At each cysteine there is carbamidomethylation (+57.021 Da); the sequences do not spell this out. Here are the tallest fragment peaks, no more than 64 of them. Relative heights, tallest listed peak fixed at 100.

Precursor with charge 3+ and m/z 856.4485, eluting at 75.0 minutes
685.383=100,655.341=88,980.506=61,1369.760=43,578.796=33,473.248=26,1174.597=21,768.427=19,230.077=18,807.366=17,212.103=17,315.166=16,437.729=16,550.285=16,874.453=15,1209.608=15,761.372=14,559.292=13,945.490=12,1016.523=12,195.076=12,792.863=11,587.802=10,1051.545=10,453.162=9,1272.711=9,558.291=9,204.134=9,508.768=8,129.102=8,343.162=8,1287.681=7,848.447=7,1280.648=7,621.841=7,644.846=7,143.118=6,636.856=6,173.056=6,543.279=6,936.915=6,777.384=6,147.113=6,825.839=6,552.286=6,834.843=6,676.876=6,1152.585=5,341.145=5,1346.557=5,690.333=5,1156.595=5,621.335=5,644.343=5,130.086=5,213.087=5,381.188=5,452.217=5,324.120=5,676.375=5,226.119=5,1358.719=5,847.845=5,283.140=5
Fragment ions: 147.113 = y1+ +K, 204.134 = y2+ +G, 558.291 = y6+, 655.341 = y7+ +P, 768.427 = y8+ +L, 980.506 = y10+ +PD, 1051.545 = y11+ +A, 1152.585 = y12+ +T, 1209.608 = y13+ +G, 1280.648 = y14+ +A, 690.333 = b9+, 761.372 = b10+ +A, 381.188 = b10++, 874.453 = b11+ +L, 437.729 = b11++, 945.490 = b12+ +A, 473.248 = b12++, 1016.523 = b13+ +A, 508.768 = b13++, 559.292 = b14++ +T, 1174.597 = b15+ +G, 587.802 = b15++, 1287.681 = b16+ +I, 644.343 = b16++, 1358.719 = b17+ +A, 129.102 = y1-H2O+, 130.086 = y1-NH3+, 315.166 = y3-H2O+, 550.285 = b14-H2O++, 1156.595 = b15-H2O+, 578.796 = b15-H2O++, 212.103 = internal GPG, 213.087 = internal PD, 226.119 = internal PGA, 283.140 = internal GPGA, 452.217 = internal PPAGE, 644.846 = b16++ isotope
Shortlist:
1) AAGAHGPGAALAATGIAGTAPDLPPAGEGK [99%]
Mods: none
Calculated mass: 2566.3140 Da
Matched intensity: 61%
Bonds covered: 17 of 29
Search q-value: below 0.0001
Protein's organism: Trichoplusia ni
Residues the ladder does not order: A1-A9, P21-D22, P25-E28

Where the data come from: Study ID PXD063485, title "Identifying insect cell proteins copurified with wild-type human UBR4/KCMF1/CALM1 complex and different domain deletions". Taxon: Trichoplusia ni. Sample details: strain: High Five cells; material: purified recombinant human UBR4/KCMF1/CALM1 complex with copurified insect proteins; extract: HisTrap affinity and size-exclusion purification. The digestion used trypsin. Fragmentation by HCD; spectra measured on Orbitrap Exploris 480.